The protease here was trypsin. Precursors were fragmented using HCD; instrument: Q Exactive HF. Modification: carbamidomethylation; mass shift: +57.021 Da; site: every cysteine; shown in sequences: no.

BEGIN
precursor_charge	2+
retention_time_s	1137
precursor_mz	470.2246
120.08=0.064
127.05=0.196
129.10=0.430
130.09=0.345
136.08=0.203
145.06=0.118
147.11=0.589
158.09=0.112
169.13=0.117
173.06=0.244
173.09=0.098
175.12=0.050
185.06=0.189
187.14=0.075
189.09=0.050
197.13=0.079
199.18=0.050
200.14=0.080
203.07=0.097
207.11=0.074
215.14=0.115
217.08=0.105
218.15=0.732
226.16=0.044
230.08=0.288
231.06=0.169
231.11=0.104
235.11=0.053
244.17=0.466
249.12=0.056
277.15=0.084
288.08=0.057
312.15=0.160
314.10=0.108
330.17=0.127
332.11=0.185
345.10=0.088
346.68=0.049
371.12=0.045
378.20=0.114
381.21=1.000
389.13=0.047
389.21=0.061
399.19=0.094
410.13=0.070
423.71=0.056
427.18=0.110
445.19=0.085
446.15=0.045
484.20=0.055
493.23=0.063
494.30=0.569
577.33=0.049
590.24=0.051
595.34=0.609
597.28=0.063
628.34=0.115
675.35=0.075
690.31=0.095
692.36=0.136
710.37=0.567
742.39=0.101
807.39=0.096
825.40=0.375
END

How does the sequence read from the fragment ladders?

In neutral form, the 2+ precursor at m/z 470.2246 has a mass of 938.435 Da.

From a start of water plus a proton (19.018), the y ions read from the C-terminal end:
y1 147.11: +128.09 = K
y2 218.15: +71.04 = A
y3 381.21: +163.06 = Y
y4 494.30: +113.09 = L/I
y5 595.34: +101.04 = T
y6 710.37: +115.03 = D
y7 825.40: +115.03 = D
MH+ exceeds the last y ion by 114.04, corresponding to perhaps N, or G + G

b series, read from the N-terminus, beginning at a proton (1.007):
b(n) 230.08: +229.07 = a gap that fits D + N (order open)
b(n) 345.10: +115.02 = D
b(n) 446.15: +101.05 = T

That gives [114.04]DDTLYAK; these steps do not settle the rest. I and L are not distinguished.

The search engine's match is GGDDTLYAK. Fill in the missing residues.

114.04 = GG (calculated 114.043)
The whole peptide comes to 938.435 Da, against 938.435 measured.

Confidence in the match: confident, 99%
What each peak is: 129.10 [y1-H2O], 130.09 [y1-NH3], 136.08 [Imm-Y], 145.06 [internal-GD-CO], 147.11 [y1], 173.06 [internal-GD], 187.14 [internal-TL-CO], 189.09 [internal-DT-CO], 197.13 [internal-TL-H2O], 200.14 [y2-H2O], 203.07 [internal-DD-CO], 207.11 [internal-YA-CO], 215.14 [internal-TL], 217.08 [internal-DT], 218.15 [y2], 230.08 [b3], 231.06 [internal-DD], 235.11 [internal-YA], 277.15 [internal-LY], 288.08 [internal-GDD], 312.15 [internal-DTL-H2O], 314.10 [internal-DDT-H2O], 330.17 [internal-DTL], 332.11 [internal-DDT], 345.10 [b4], 346.68 [y6-H2O(2+)], 378.20 [internal-TLY], 381.21 [y3], 389.13 [internal-GDDT], 445.19 [internal-DDTL], 446.15 [b5], 493.23 [internal-DTLY], 494.30 [y4], 577.33 [y5-H2O], 595.34 [y5], 692.36 [y6-H2O], 710.37 [y6], 807.39 [y7-H2O], 825.40 [y7]